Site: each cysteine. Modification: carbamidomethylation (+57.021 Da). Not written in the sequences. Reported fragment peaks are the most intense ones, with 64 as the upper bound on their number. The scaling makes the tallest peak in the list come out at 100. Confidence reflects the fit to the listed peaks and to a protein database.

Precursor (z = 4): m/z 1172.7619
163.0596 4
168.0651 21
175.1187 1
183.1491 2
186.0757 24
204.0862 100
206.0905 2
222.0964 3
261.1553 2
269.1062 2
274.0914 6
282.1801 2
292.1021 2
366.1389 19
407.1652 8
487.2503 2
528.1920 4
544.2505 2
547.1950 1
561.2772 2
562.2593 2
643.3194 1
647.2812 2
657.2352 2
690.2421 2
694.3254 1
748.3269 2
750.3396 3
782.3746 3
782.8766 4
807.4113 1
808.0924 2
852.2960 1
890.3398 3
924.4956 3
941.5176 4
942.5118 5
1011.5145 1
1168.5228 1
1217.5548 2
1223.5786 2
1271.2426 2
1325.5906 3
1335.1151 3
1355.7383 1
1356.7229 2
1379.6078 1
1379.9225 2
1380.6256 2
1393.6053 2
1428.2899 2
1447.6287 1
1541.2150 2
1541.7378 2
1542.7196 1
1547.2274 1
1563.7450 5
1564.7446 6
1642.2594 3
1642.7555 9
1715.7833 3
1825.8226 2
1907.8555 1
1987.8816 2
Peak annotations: no ion series assigned
Best hit: no reliable match
Observed mass: 4687.018 Da

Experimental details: Proteolysis: trypsin. For these spectra the fragmentation method was HCD.